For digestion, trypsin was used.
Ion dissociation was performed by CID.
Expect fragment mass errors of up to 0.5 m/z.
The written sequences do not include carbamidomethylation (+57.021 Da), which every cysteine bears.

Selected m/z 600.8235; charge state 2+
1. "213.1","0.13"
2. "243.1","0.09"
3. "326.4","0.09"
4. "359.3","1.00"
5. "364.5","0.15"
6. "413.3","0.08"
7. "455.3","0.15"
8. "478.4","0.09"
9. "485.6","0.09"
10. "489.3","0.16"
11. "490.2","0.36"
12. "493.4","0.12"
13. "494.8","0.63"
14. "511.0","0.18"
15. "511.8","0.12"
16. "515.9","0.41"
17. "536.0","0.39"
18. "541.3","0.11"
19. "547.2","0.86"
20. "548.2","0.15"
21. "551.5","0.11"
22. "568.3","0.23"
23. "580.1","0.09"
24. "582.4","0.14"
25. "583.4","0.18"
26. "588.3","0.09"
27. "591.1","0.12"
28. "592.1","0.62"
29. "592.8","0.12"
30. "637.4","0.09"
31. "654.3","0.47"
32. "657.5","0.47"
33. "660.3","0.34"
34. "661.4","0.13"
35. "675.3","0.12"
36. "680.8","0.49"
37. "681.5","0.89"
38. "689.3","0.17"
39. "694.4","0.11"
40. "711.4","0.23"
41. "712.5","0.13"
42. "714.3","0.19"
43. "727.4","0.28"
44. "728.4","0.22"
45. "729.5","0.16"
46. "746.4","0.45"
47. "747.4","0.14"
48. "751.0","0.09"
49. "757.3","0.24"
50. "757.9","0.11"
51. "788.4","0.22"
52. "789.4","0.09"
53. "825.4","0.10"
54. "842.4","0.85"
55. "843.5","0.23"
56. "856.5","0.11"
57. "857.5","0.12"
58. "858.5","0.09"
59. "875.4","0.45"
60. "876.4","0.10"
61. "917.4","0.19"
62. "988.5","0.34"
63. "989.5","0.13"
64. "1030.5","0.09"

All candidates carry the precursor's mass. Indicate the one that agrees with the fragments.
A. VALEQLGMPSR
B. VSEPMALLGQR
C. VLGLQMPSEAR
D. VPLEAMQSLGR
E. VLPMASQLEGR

Select A (VALEQLGMPSR). The matched b and y ions number 14 for A, 5 for B, 5 for C, 2 for D and 7 for E.

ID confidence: very high, 99%
What each peak is: {"y3": 359.3, "b4": 413.3, "y4": 490.2, "y9²⁺": 515.9, "b5": 541.3, "y5": 547.2, "y5 iso1": 548.2, "y10²⁺": 551.5, "parent-H2O²⁺": 592.1, "b6-NH3": 637.4, "b6": 654.3, "y6": 660.3, "y6 iso1": 661.4, "b7-NH3": 694.4, "b7": 711.4, "b7 iso1": 712.5, "y7": 788.4, "y7 iso1": 789.4, "b8-NH3": 825.4, "b8": 842.4, "b8 iso1": 843.5, "y8": 917.4, "y9": 1030.5}